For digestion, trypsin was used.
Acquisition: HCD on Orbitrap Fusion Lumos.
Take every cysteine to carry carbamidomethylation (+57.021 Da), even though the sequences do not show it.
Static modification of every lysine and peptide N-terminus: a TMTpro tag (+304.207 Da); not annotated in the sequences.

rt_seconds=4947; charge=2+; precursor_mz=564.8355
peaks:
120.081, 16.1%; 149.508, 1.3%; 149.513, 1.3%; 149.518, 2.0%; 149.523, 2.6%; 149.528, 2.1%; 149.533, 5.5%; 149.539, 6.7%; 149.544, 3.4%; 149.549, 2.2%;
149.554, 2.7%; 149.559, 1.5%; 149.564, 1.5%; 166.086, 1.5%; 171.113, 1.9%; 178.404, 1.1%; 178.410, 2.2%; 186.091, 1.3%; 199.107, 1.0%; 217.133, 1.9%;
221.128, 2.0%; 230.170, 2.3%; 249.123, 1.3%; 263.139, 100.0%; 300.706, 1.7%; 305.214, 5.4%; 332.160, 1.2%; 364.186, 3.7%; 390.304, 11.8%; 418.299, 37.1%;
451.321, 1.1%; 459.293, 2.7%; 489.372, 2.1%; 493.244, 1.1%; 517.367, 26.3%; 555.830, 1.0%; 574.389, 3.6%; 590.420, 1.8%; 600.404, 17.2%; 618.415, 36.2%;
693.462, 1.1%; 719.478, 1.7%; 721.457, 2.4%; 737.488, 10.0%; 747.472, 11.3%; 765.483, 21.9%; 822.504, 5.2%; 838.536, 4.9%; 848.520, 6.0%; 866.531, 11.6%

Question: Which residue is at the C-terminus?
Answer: Phenylalanine, F.

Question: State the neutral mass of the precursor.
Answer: By the relation M = (m/z − 1.00728) × 2, M is 1127.656 Da.

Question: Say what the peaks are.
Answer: [(120.081, "imm F"), (166.086, "y(1)"), (171.113, "int. TP-28"), (199.107, "int. TP"), (221.128, "int. TF-28"), (249.123, "int. TF"), (263.139, "y(2)"), (305.214, "tag ion"), (364.186, "y(3)"), (390.304, "a(1)"), (418.299, "b(1)"), (489.372, "a(2)"), (493.244, "y(4)-18"), (517.367, "b(2)"), (555.830, "precursor-18^2"), (590.420, "a(3)"), (600.404, "b(3)-18"), (618.415, "b(3)"), (737.488, "a(4)"), (747.472, "b(4)-18"), (765.483, "b(4)"), (838.536, "a(5)"), (848.520, "b(5)-18"), (866.531, "b(5)")]

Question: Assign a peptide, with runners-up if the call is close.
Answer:
#1 IVTFTPF, 0.99

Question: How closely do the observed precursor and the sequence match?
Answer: The m/z calculates to 564.8348, so the error is +1.2 ppm.

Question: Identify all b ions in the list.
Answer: b1, b2, b3, b4 and b5.

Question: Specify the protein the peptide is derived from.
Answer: Intermembrane lipid transfer protein VPS13A (VPS13A, Q96RL7), residues 2308 to 2314.

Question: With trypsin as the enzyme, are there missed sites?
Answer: Missed sites: 0.